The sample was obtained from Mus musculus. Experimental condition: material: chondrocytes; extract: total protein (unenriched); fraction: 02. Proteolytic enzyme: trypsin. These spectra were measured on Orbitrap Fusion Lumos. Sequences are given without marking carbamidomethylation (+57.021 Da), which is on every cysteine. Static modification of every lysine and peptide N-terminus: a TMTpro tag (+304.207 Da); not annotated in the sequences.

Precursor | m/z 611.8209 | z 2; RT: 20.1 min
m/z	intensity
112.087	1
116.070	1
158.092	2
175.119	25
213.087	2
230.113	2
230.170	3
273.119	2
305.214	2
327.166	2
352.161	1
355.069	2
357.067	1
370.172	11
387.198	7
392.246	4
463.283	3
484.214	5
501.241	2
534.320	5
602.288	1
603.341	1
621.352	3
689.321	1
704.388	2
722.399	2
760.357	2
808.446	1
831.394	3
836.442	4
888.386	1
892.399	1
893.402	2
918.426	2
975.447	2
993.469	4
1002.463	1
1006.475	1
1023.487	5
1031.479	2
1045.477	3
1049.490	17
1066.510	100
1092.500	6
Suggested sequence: SAASTNPDR (99%)
Mods: only the fixed ones | Calculated mass: 1221.6274 Da | Bond coverage: 7 of 8 | Protein: Nucleolar GTP-binding protein 2 (Gnl2, Q99LH1) | Species: Mus musculus | Observed mass: 1221.627 Da | Order not fixed by the main ion series: P7-D8
Identified fragments: 112.09 [Imm-R-NH3], 158.09 [y1-NH3], 175.12 [y1], 230.11 [int(AAS)], 273.12 [y2-NH3], 305.21 [intact tag], 370.17 [y3-NH3], 387.20 [y3], 392.25 [b1], 463.28 [b2], 484.21 [y4-NH3], 501.24 [y4], 534.32 [b3], 602.29 [y5], 603.34 [b4-H2O], 621.35 [b4], 689.32 [y6], 704.39 [b5-H2O], 722.40 [b5], 760.36 [y7], 808.45 [a6], 831.39 [y8], 836.44 [b6]